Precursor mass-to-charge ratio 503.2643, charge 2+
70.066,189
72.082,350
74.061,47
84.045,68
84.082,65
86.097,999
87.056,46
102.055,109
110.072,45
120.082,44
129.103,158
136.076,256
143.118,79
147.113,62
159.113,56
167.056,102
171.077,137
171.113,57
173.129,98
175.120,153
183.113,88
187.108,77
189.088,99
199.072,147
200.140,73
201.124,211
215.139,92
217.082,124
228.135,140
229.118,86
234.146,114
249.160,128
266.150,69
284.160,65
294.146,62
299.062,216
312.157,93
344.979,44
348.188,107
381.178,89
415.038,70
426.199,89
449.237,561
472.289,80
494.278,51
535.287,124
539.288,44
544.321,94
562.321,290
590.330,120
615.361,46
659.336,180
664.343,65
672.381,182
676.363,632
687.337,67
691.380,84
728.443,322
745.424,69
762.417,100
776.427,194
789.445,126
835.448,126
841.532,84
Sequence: ESINITNSK (confidence 99%)
Modifications: none; Matched intensity: 54%; Backbone bonds with an ion: 7 of 8; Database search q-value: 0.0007; Source protein: Ankyrin repeat domain-containing protein 12 (ANKRD12, Q6UB98); Protein positions: 968-976; Taxon: Homo sapiens; Measured neutral mass: 1004.514 Da
Marked peaks:
70.066,189 [none]
72.082,350 [none]
74.061,47 [immonium T]
84.045,68 [immonium E-H2O]
84.082,65 [immonium K-NH3]
86.097,999 [immonium L/I]
87.056,46 [immonium N]
102.055,109 [a1]
110.072,45 [none]
120.082,44 [none]
129.103,158 [y1-H2O]
136.076,256 [none]
143.118,79 [none]
147.113,62 [y1]
159.113,56 [none]
167.056,102 [none]
171.077,137 [none]
171.113,57 [none]
173.129,98 [SI-CO internal]
175.120,153 [none]
183.113,88 [SI-H2O internal]
187.108,77 [none]
189.088,99 [a2]
199.072,147 [b2-H2O]
200.140,73 [IN-CO internal]
201.124,211 [SI internal]
215.139,92 [IT internal]
217.082,124 [b2]
228.135,140 [IN internal]
229.118,86 [none]
234.146,114 [y2]
249.160,128 [none]
266.150,69 [none]
284.160,65 [none]
294.146,62 [none]
299.062,216 [none]
312.157,93 [b3-H2O]
344.979,44 [none]
348.188,107 [y3]
381.178,89 [none]
415.038,70 [none]
426.199,89 [b4-H2O]
449.237,561 [y4]
472.289,80 [none]
494.278,51 [none]
535.287,124 [none]
539.288,44 [b5-H2O]
544.321,94 [none]
562.321,290 [y5]
590.330,120 [none]
615.361,46 [none]
659.336,180 [y6-NH3]
664.343,65 [none]
672.381,182 [none]
676.363,632 [y6]
687.337,67 [none]
691.380,84 [none]
728.443,322 [none]
745.424,69 [none]
762.417,100 [none]
776.427,194 [none]
789.445,126 [y7]
835.448,126 [none]
841.532,84 [none]

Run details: The origin of the sample is Homo sapiens. Experimental condition: extract: MHC class I immunoprecipitated peptides. Keep in mind that nobody digested this sample with a protease before measuring it. MS/MS acquired on orbitrap.